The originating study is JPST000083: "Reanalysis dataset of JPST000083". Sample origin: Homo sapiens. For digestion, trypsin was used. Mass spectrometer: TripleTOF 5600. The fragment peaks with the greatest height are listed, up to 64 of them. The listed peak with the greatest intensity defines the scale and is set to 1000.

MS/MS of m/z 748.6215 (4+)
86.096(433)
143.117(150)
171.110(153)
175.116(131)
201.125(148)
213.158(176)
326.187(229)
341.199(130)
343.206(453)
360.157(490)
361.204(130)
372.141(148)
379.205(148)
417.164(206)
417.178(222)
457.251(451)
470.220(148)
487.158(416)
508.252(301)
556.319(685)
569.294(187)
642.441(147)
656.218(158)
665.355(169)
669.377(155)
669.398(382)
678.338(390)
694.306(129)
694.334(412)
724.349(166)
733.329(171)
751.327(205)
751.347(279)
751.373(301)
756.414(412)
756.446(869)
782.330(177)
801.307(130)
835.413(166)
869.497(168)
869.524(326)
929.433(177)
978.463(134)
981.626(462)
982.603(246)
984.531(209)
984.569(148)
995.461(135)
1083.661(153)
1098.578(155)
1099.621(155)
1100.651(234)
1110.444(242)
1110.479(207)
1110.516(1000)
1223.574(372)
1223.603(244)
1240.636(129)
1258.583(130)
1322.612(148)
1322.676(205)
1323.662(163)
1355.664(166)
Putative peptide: HIQEWGPFDLVIGGSPC(+57.02)NDLSIVNPAR (99%)
Mods: carbamidomethylation on C17
Mass error: -4.7 ppm
Source protein: DNA (cytosine-5)-methyltransferase 3A (DNMT3A, Q9Y6K1)
Position in protein: 694-720
Protein's organism: Homo sapiens
Order taken from the database: H1-Q3, P7-F8, I12-S15, P16-C17, P25-A26
Peaks accounted for: 86.096 = imm. L/I; 143.117 = IG-CO internal; 171.110 = IG internal; 175.116 = y1; 213.158 = LV internal; 326.187 = y3-NH3; 343.206 = y3; 361.204 = b3-H2O; 379.205 = b3; 457.251 = y4; 487.158 = PC(+57.02)ND internal; 508.252 = b4; 556.319 = y5; 669.398 = y6; 678.338 = y12++; 694.334 = b5; 733.329 = b6-H2O; 751.347 = b6; 756.446 = y7; 835.413 = y16++; 869.524 = y8; 978.463 = b8-NH3; 984.531 = y9; 995.461 = b8; 1098.578 = y10; 1110.516 = b9; 1223.574 = b10; 1322.676 = b11; 1355.664 = y12